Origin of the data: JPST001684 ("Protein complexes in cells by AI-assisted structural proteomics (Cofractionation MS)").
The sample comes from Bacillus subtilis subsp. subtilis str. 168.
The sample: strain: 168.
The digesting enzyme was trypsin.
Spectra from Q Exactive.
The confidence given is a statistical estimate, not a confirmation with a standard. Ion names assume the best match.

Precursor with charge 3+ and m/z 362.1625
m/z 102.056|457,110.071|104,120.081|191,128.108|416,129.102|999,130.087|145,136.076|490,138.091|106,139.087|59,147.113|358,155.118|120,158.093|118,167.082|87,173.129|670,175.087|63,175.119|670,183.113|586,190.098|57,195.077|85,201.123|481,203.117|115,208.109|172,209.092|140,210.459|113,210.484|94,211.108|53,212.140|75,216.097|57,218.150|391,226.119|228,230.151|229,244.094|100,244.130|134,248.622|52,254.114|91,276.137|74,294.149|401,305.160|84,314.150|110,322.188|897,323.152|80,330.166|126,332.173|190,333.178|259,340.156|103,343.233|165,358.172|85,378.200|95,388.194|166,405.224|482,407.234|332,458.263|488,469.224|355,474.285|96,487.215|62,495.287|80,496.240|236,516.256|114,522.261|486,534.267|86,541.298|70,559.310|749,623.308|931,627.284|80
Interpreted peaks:
| m/z | ion |
|---|---|
| 175.119 | y1+ |
| 322.188 | y2+ |
| 469.224 | y3+ |
| 244.130 | b2+ |
| 358.172 | b3+ |
| 487.215 | b4+ |
| 158.093 | y1-NH3+ |
| 305.160 | y2-NH3+ |
| 405.224 | y3-CH4SO+ |
| 534.267 | y4-CH4SO+ |
| 226.119 | b2-H2O+ |
| 102.056 | immonium E |
| 120.081 | immonium F |
Top candidate: DKNEEM[+15.9949]FR
Estimated confidence: confident
Theoretical neutral mass: 1083.4655 Da | Cleavages seen: 6 of 7 | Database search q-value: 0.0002 | Protein: Leucine dehydrogenase (yqiT, P54531) | Location: 90-97